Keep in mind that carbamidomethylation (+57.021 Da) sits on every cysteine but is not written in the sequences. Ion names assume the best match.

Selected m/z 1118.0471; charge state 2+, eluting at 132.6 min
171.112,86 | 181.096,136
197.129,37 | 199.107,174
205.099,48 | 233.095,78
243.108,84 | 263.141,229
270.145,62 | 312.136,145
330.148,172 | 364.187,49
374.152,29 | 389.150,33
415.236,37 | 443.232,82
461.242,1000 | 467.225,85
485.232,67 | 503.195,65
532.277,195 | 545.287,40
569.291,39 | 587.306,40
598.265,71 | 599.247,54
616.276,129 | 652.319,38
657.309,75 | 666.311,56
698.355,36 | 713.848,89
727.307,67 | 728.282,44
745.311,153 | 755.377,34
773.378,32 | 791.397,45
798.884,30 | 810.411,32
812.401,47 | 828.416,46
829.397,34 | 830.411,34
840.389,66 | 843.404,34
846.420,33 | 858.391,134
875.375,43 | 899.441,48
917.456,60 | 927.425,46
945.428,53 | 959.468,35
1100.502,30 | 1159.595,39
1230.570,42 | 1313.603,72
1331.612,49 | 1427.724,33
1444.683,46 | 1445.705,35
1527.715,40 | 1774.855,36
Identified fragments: internal-PT-CO at 171.112 | internal-PT-H2O at 181.096 | internal-PT at 199.107 | internal-TM-CO at 205.099 | internal-TM at 233.095 | internal-NQ at 243.108 | y_2 at 263.141 | internal-APT at 270.145 | internal-PTM-H2O at 312.136 | internal-PTM at 330.148 | y_3 at 364.187 | y_4-H2O at 443.232 | y_4 at 461.242 | b_4-H2O at 467.225 | b_4 at 485.232 | y_5 at 532.277 | b_5-H2O at 598.265 | b_5-NH3 at 599.247 | b_5 at 616.276 | b_6-H2O at 727.307 | b_6-NH3 at 728.282 | b_6 at 745.311 | y_8-H2O at 773.378 | y_8 at 791.397 | b_7-H2O at 840.389 | b_7 at 858.391 | b_8-H2O at 927.425 | b_8 at 945.428 | b_11 at 1230.570 | b_12-H2O at 1313.603 | b_12 at 1331.612 | b_13 at 1444.683 | b_14-H2O at 1527.715 | b_17 at 1774.855
Candidate sequences:
1) EINQMEISGDITLTSAAPTMI (confident, 99%)
Calculated mass: 2234.0810 Da | Share of listed intensity explained: 75% | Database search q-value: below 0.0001 | Observed mass: 2234.080 Da | Residues the ladder does not order: E1-Q4, G9-I11, T14-A16, M20-I21

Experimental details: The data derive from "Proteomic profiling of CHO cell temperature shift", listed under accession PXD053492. Sample organism: Cricetulus griseus. Recorded for this sample: strain: CHO-K1 (monoclonal antibody producing); material: cells; medium: SFM-II; treatment: 37 °C (no shift). Peptides were generated by digestion with trypsin. The instrument in this experiment was Orbitrap Eclipse; ions were fragmented by HCD.